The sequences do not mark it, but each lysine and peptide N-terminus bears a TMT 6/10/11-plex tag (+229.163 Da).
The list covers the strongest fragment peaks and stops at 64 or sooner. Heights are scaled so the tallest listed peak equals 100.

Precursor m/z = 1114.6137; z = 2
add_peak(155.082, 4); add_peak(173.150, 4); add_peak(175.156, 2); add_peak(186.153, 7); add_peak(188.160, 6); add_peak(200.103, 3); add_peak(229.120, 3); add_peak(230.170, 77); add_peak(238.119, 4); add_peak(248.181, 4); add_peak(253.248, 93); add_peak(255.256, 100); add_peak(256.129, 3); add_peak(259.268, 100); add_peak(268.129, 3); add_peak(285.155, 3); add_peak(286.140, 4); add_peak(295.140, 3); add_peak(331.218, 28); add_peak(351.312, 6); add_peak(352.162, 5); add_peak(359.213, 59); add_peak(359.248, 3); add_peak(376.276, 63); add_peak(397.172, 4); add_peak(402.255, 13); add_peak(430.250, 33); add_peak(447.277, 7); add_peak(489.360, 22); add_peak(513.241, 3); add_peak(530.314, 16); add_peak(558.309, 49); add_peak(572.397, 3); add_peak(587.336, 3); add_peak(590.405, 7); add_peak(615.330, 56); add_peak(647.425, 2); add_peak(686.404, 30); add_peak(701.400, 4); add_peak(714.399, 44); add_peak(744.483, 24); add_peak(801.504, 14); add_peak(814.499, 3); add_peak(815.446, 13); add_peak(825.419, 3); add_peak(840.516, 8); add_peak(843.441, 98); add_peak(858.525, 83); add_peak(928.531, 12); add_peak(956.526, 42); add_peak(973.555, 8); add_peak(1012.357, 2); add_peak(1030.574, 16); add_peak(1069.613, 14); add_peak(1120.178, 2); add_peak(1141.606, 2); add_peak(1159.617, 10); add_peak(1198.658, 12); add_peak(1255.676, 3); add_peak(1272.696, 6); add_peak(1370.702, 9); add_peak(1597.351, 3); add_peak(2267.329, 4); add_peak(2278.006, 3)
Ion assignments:
| m/z | ion |
|---|---|
| 155.082 | int(GP) |
| 200.103 | int(AQ) |
| 229.120 | int(VE) |
| 230.170 | whole tag |
| 238.119 | int(PGT-H2O) |
| 256.129 | int(PGT) |
| 268.129 | int(GVE-H2O) |
| 285.155 | int(QGV) |
| 286.140 | int(GVE) |
| 331.218 | a1+ |
| 359.213 | b1+ |
| 359.248 | y1-NH3+ |
| 376.276 | y1+ |
| 402.255 | a2+ |
| 430.250 | b2+ |
| 489.360 | y2+ |
| 530.314 | a3+ |
| 558.309 | b3+ |
| 572.397 | y3-H2O+ |
| 587.336 | a4+ |
| 590.405 | y3+ |
| 615.330 | b4+ |
| 647.425 | y4+ |
| 686.404 | a5+ |
| 714.399 | b5+ |
| 744.483 | y5+ |
| 801.504 | y6+ |
| 815.446 | a6+ |
| 840.516 | y7-H2O+ |
| 843.441 | b6+ |
| 858.525 | y7+ |
| 928.531 | a7+ |
| 956.526 | b7+ |
| 973.555 | y8+ |
| 1030.574 | y9+ |
| 1069.613 | b8+ |
| 1141.606 | y10-H2O+ |
| 1159.617 | y10+ |
| 1198.658 | b9+ |
| 1255.676 | b10+ |
| 1272.696 | y11+ |
| 1370.702 | b11+ |
Best candidate: EAQGVEIIEGN(deam)GGPGTIK
Certainty: 99%
Alternative assignments: n/a
Modified residues: deamidation on N11 | Elemental formula: C91[13C]8H164N22[15N]2O33 | Calculated mass: 2227.2102 Da | Precursor mass error: +1.2 ppm | Share of listed intensity explained: 71% | Backbone bonds with an ion: 17 of 17 | Order not shown by the fragments: none

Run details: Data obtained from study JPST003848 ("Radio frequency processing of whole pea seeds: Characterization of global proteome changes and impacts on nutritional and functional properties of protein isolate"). The biological source of the sample is Lathyrus oleraceus subsp. oleraceus. Experimental condition: material: seed protein isolate. The protease here was trypsin. The instrument was Q Exactive.